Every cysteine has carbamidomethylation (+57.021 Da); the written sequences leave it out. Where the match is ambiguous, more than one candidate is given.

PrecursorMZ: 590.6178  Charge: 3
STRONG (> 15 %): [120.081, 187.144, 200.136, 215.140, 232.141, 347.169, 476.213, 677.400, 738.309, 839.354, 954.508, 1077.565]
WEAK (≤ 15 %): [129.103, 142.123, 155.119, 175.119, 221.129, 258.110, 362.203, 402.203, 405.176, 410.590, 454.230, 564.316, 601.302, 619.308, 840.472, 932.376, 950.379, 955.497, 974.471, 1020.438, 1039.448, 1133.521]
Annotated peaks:
m/z 187.144: a2
m/z 232.141: y2
m/z 120.081: immonium F
m/z 476.213: y4
m/z 839.354: y7
m/z 215.140: b2
m/z 347.169: y3
m/z 738.309: y6
m/z 258.110: internal ADA
m/z 950.379: y8-NH3
m/z 405.176: internal ADAF
m/z 1020.438: y9-H2O
m/z 175.119: y1
m/z 619.308: b6
m/z 454.230: b5-H2O
m/z 601.302: b6-H2O
m/z 1133.521: y10-H2O
Candidates:
1. TIADAFLAQTFDEN[Deamidated]GR 99%
Modifications: deamidation on N14
Chemical formula: C77H116N20O28
Mass error: +2.7 ppm
Share of listed intensity explained: 63%
Cleavages seen: 8 of 15
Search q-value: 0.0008
Organism: Brucella abortus
Observed mass: 1768.832 Da
Residues the ladder does not order: T1-I2, A3-F6, L7-Q9, F11-D12

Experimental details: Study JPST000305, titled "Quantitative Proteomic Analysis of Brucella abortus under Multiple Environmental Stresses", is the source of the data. The sample is from Brucella abortus. Experimental condition: strain: 104-M; material: cells. The peptides come from proteins digested with trypsin. These spectra were measured on Q Exactive.